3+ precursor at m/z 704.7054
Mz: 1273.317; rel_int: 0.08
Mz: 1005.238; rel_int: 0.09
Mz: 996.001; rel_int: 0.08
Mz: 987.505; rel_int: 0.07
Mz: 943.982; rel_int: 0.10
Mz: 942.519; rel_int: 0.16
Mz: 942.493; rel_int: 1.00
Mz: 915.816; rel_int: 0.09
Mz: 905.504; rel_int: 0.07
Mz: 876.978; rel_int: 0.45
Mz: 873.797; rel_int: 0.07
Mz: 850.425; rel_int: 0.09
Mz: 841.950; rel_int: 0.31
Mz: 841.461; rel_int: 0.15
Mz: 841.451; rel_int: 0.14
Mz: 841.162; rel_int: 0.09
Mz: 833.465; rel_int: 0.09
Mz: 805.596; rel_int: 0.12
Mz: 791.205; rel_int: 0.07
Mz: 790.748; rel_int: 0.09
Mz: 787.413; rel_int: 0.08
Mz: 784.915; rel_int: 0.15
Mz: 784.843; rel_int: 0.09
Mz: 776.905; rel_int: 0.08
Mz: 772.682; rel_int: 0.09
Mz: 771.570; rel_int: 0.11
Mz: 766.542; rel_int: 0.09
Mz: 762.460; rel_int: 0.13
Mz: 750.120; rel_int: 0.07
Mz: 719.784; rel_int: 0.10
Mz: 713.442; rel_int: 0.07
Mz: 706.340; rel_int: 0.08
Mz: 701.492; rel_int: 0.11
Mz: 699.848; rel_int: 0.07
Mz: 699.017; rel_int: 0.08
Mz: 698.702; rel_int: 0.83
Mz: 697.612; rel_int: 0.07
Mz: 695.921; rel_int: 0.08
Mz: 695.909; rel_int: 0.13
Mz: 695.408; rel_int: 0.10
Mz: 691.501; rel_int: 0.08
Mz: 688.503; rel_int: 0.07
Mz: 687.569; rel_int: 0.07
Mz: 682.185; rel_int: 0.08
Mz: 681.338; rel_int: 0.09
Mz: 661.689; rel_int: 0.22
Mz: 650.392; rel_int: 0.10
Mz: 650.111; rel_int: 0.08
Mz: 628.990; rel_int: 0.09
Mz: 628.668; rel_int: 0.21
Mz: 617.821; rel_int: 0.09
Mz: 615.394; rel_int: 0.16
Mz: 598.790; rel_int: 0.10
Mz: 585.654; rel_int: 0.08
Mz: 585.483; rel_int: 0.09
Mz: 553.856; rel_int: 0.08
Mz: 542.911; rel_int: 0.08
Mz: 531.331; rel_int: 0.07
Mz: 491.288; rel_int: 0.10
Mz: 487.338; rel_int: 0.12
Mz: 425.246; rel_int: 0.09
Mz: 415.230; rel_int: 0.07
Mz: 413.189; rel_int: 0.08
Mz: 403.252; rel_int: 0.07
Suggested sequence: EVMAIGRTFEESFQKALR
Certainty: strong, 90%
Other contenders: none in contention
PTMs: none | Formula: C93H150N26O28S | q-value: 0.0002 | Observed mass: 2111.094 Da | Order not shown by the fragments: G6-E11, K15-R18
Annotation:
ion	m/z
y4	487.338
y5	615.394
y6	762.460
y7^2	425.246
y13^2	784.915
y14^2	841.451
y15^2	876.978
y16^2	942.493
y16^3	628.668
y17^3	661.689
b4-H2O	413.189
b9-H2O	987.505
prec-H2O^3	698.702
prec-NH3^3	699.017

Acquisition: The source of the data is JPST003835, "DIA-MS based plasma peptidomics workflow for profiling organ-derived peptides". The sample analysed here came from Mus musculus. Experimental condition: material: liver; extract: endogenous peptide extract. These peptides were analyzed without prior protease digestion. The mass spectrometer was timsTOF HT.